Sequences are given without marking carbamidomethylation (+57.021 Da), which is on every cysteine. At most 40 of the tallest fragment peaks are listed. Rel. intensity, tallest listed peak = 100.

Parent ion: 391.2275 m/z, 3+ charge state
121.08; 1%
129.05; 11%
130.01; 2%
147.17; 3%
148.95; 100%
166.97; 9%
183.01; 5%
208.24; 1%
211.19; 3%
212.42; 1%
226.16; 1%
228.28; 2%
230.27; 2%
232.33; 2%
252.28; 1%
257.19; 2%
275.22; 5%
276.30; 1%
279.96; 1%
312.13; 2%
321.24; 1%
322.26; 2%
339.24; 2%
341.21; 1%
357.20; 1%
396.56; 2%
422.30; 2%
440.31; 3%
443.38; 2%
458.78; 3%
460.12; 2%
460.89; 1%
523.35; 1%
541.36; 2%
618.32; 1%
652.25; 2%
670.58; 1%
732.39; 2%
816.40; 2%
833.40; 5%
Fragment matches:
129.05 → y1-H2O
147.17 → y1
275.22 → y2
322.26 → b3-NH3
440.31 → b4
732.39 → y6
833.40 → y7
Suggested sequence: KPITNDEVKK
Match confidence: 99%
Other possibilities: none found
Formula: C51H90N14O17; Mass error: -0.1 ppm; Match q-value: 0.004; Observed mass: 1170.661 Da; Residues whose order the peaks leave open: K1-I3, N5-V8

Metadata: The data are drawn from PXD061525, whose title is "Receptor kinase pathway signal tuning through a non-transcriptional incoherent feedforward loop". Organism of origin: Arabidopsis thaliana. The sample: treatment: CLE45 peptide; material: roots; dose: 20 nM; time: 3 h treatment; extract: anti-GFP immunoprecipitate, gel lane 15-250 kDa. Digested with trypsin. Instrument for these spectra: Orbitrap Fusion. Fragments were measured at unit resolution, so match them within 0.5 m/z.